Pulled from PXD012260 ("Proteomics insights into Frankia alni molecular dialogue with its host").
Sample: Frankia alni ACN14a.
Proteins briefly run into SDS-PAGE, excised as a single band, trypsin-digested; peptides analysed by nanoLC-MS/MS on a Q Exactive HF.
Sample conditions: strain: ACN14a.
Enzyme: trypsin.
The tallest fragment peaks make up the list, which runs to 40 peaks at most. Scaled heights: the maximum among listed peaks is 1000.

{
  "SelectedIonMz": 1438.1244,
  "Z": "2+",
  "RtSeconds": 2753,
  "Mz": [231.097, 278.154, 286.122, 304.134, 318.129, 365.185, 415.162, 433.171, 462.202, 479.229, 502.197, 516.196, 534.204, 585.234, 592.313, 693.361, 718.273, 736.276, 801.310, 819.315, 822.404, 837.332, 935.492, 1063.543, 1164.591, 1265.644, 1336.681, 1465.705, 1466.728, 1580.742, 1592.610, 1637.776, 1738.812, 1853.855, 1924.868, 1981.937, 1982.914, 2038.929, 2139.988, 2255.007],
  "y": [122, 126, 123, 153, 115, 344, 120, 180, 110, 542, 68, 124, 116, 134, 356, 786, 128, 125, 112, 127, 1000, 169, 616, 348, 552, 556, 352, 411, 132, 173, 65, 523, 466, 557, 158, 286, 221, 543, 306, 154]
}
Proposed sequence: MATESTDTGGADTGDEATTQIETLNSMK
Confidence: secure
Modifications: none
Monoisotopic mass: 2874.2383 Da
Share of listed intensity explained: 93%
Bonds covered: 23 of 27
Species: Frankia alni
Measured neutral mass: 2874.234 Da
Order taken from the database: M1-T3, S5-T6, M27-K28
Fragment annotation:
m/z 278.154: y2
m/z 365.185: y3
m/z 479.229: y4
m/z 592.313: y5
m/z 693.361: y6
m/z 822.404: y7
m/z 935.492: y8
m/z 1063.543: y9
m/z 1164.591: y10
m/z 1265.644: y11
m/z 1336.681: y12
m/z 1465.705: y13
m/z 1580.742: y14
m/z 1637.776: y15
m/z 1738.812: y16
m/z 1853.855: y17
m/z 1924.868: y18
m/z 1981.937: y19
m/z 2038.929: y20
m/z 2139.988: y21
m/z 2255.007: y22
m/z 304.134: b3
m/z 433.171: b4
m/z 736.276: b7
m/z 837.332: b8
m/z 462.202: y4-NH3
m/z 286.122: b3-H2O
m/z 415.162: b4-H2O
m/z 502.197: b5-H2O
m/z 718.273: b7-H2O
m/z 819.315: b8-H2O
m/z 1592.610: b17-H2O
m/z 231.097: internal-TE
m/z 318.129: internal-TES